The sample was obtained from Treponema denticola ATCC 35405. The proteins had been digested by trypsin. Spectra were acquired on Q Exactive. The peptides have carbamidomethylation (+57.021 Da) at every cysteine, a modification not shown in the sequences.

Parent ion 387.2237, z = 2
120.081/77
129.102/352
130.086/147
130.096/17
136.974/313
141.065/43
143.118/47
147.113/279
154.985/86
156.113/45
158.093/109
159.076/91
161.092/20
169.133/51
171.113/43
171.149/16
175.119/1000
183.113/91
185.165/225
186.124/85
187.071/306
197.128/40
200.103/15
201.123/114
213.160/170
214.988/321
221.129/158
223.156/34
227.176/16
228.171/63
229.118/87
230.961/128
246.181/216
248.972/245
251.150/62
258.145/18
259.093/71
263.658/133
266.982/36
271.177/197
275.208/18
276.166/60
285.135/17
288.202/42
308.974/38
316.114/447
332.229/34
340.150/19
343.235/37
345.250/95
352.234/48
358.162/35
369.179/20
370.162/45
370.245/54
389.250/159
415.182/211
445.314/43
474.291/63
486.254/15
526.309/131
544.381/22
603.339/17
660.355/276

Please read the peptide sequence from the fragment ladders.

Since the precursor at m/z 387.2237 has charge 2+, its neutral mass is 772.433 Da.

The y series goes from the C-terminus, and its starting value is water plus a proton (19.018):
y1 147.113: +128.095 = K
y2 246.181: +99.068 = V
y3 345.250: +99.069 = V
y4 474.291: +129.041 = E
y5 603.339: +129.048 = E
y6 660.355: +57.016 = G
End of the y ladder to MH+: 113.09 = L/I

The match is IGEEVVK (calculated mass 772.433 Da). Telling L from I takes more than these masses.

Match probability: 0.99
Fragment assignments: y1 +K = 147.113, y2 +V = 246.181, y3 +V = 345.250, y4 +E = 474.291, y5 +E = 603.339, y6 +G = 660.355, b2 +IG = 171.113, y1-H2O = 129.102, y1-NH3 = 130.086, y2-H2O = 228.171, a2 = 143.118